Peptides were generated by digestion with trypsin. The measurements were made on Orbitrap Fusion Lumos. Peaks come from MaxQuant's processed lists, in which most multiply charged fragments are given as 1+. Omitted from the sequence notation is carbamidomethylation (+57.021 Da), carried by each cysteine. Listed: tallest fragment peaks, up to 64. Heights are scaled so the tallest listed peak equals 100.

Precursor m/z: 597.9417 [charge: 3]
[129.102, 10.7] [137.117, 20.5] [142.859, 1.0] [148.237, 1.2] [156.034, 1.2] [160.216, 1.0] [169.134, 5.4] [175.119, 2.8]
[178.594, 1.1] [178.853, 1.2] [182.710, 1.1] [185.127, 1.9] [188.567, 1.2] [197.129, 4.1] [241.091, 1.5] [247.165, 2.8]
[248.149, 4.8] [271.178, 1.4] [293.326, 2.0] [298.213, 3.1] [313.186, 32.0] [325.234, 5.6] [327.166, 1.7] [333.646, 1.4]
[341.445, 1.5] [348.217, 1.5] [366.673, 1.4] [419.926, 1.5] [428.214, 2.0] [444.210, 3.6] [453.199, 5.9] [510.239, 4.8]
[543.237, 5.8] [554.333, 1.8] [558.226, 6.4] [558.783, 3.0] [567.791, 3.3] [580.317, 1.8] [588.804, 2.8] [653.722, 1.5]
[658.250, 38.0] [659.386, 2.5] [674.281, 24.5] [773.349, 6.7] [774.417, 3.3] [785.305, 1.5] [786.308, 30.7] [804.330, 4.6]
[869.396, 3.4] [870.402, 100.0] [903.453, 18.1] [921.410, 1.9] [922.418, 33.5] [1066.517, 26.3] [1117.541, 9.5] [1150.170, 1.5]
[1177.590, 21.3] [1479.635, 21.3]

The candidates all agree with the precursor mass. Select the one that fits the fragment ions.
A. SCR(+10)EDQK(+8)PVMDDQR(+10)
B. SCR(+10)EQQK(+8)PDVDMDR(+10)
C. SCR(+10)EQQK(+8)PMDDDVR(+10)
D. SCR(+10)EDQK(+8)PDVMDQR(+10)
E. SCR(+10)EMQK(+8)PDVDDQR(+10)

The answer is A, SCR(+10)EDQK(+8)PVMDDQR(+10). Series b and y, matched ions: 13 for A, 1 for B, 1 for C, 11 for D and 5 for E.

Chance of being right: 99%
Fragment ions:
ion	m/z
internal PV-CO	169.134
y1	185.127
internal PV	197.129
y2	313.186
y3	428.214
b7-NH3^2+	453.199
b8^2+	510.239
y4	543.237
internal PVMDD	558.226
y9-H2O^2+	558.783
y9^2+	567.791
b5	658.250
y5	674.281
y6	773.349
b6	786.308
y7	870.402
b7	922.418
y9-NH3	1117.541
b12	1479.635